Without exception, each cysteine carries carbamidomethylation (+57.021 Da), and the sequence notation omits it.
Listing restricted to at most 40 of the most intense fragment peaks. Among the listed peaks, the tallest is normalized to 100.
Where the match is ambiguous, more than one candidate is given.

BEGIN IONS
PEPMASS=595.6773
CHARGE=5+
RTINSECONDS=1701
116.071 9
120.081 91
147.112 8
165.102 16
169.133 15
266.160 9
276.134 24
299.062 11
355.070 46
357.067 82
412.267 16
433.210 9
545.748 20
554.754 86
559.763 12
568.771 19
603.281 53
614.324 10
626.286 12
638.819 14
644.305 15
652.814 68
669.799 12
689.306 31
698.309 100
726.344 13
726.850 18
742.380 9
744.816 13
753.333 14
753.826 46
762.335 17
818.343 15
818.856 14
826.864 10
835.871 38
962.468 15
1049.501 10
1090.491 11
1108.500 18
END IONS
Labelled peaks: {"120.081": "Imm-F", "147.112": "y1", "266.160": "b2", "276.134": "int(FQ)", "412.267": "y3", "433.210": "b7++", "545.748": "b9-H2O++", "554.754": "b9++", "559.763": "y10-H2O++", "568.771": "y10++", "603.281": "b10++", "614.324": "y5", "626.286": "y11++", "644.305": "b11-NH3++", "652.814": "b11++", "669.799": "y12++", "689.306": "y13-H2O++", "698.309": "y13++", "726.344": "b12++", "726.850": "b12++ isotope", "742.380": "y6", "753.333": "y14-H2O++", "753.826": "y14-NH3++", "762.335": "y14++", "826.864": "y15-H2O++", "835.871": "y15++", "962.468": "y8", "1049.501": "y9", "1090.491": "b9-H2O", "1108.500": "b9"}
Candidates, best first:
  KHQEVQDQDPVFQGSDSSGYQSDHKK [99%]
Theoretical neutral mass: 2973.3489 Da
Precursor error: +0.4 ppm
Explained intensity: 78%
Bond coverage: 16 of 25
Source protein: DNA-directed RNA polymerase I subunit RPA43 (POLR1F, Q3B726)

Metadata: The origin of the sample is Homo sapiens. Digestion protease: trypsin. MS2 fragmentation method: HCD.